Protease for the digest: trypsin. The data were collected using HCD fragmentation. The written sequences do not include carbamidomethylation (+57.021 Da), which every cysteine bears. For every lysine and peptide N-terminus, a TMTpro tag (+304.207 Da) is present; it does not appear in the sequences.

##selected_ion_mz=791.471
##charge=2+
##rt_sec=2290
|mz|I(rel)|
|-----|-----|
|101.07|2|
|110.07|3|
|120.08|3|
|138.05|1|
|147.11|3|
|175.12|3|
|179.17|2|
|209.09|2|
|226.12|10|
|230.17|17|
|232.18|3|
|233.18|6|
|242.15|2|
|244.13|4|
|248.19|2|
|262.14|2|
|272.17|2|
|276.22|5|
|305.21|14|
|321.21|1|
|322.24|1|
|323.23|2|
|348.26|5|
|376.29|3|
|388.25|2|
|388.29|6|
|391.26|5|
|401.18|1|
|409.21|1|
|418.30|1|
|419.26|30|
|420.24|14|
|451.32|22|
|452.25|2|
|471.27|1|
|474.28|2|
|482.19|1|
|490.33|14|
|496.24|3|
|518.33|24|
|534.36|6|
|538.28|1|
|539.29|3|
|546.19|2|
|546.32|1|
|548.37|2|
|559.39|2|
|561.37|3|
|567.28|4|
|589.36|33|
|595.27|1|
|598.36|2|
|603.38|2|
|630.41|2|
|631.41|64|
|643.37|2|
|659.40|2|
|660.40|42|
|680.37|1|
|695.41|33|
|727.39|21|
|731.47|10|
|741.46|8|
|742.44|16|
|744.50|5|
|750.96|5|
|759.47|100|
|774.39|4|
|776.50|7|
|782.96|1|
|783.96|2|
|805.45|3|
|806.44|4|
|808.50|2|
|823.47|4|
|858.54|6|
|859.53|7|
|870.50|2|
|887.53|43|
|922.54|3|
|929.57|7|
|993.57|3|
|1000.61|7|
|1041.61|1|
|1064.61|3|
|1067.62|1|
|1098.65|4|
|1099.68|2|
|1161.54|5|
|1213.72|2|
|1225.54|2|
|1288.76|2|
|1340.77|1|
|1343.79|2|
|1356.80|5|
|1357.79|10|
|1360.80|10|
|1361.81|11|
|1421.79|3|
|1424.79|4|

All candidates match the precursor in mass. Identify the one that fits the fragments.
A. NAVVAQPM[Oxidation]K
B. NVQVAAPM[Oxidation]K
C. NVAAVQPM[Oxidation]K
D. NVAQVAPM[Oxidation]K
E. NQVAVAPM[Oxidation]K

C, peptide NVAAVQPM[Oxidation]K. Matched b and y ion counts: 9 for A, 7 for B, 13 for C, 9 for D and 5 for E.

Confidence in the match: very high
Peak identities: imm. Q = 101.07, QP internal = 226.12, VAA internal = 242.15, cleaved tag = 305.21, a1 = 391.26, b1 = 419.26, y1 = 451.32, a2 = 490.33, b2 = 518.33, y2-CH4SO = 534.36, a3 = 561.37, b3 = 589.36, y2 = 598.36, y3-CH4SO = 631.41, b4-NH3 = 643.37, b4 = 660.40, y3 = 695.41, a5 = 731.47, b5-H2O = 741.46, b5-NH3 = 742.44, b5 = 759.47, parent-NH3++ = 782.96, y4-H2O = 805.45, y4-NH3 = 806.44, y4 = 823.47, y5-CH4SO = 858.54, a6 = 859.53, b6-NH3 = 870.50, b6 = 887.53, y5 = 922.54, y6-CH4SO = 929.57, y6 = 993.57, y7-CH4SO = 1000.61, y7 = 1064.61, b8-CH4SO = 1067.62, y8-CH4SO = 1099.68